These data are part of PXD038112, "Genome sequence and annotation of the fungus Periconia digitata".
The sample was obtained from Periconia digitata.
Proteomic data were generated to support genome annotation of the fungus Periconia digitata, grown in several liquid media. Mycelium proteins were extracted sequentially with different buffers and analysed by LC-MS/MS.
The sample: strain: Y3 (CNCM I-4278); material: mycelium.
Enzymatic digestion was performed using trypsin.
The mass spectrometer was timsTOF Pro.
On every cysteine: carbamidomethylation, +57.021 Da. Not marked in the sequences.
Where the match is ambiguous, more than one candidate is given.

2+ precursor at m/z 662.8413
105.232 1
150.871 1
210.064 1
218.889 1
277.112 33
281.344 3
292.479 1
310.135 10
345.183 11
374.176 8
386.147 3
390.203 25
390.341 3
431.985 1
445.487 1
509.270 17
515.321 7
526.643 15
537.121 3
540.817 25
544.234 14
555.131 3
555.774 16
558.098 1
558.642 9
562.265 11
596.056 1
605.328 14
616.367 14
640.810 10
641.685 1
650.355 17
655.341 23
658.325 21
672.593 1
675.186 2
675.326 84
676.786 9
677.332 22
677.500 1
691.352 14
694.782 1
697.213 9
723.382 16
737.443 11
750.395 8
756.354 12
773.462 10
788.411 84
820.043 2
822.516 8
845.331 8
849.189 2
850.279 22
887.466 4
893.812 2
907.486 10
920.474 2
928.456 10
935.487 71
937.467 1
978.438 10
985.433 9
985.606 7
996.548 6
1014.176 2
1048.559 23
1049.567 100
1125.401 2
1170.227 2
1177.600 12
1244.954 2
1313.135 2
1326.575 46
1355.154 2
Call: FELFLLGDNEK (0.99)
Precursor mass error: -2.3 ppm | Intensity explained: 35% | Cleavages seen: 6 of 10 | From protein: DNA-directed RNA polymerase RBP11-like dimerisation domain-containing protein (PDIGIT_LOCUS14830, A0A9W4XUY5) | Residues: 7-17 | Stretches of unproven order: L6-D8, N9-K11
What each peak is: 390.203 [b3] | 544.234 [y5-H2O] | 650.355 [b5] | 675.326 [y6] | 788.411 [y7] | 907.486 [a8] | 935.487 [b8] | 1048.559 [y9] | 1177.600 [y10]